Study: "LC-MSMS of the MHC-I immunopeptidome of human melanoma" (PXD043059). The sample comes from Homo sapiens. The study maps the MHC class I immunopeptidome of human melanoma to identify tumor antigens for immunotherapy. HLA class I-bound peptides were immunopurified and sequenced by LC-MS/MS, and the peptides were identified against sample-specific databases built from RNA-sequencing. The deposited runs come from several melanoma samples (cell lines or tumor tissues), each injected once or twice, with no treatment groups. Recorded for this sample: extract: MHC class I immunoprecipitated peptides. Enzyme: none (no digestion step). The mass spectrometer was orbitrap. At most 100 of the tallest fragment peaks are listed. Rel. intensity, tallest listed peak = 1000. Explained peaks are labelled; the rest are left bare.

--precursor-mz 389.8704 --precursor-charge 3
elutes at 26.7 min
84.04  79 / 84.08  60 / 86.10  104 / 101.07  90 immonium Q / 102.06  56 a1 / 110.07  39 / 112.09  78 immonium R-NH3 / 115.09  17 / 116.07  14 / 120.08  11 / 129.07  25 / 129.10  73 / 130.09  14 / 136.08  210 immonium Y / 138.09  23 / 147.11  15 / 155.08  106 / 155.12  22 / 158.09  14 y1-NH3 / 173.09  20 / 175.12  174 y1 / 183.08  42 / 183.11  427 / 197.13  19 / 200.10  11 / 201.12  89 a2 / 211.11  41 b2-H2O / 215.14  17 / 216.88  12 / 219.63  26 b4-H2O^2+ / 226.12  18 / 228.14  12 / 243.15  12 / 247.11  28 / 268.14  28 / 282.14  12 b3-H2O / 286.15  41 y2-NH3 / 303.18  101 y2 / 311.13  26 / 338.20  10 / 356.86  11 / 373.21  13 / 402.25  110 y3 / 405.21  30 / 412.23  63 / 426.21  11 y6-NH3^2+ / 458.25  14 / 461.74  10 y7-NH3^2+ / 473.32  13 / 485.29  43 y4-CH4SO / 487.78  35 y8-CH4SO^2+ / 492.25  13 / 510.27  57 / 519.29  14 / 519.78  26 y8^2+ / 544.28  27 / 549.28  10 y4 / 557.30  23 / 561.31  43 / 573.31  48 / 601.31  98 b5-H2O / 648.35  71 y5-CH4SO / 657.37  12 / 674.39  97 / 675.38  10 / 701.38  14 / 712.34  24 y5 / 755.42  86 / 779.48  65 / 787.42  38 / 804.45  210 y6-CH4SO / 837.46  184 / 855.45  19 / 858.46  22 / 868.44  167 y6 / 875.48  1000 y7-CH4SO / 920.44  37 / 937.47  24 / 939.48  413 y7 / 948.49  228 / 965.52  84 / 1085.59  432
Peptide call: EVARYM(ox)VQR (high)
Modified residues: oxidation on M6
Elemental formula: C49H82N16O15S
Calculated monoisotopic mass: 1166.5866 Da
Mass error: +2.3 ppm
Explained intensity: 51%
Bond coverage: 8 of 8
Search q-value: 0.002
Protein's organism: Homo sapiens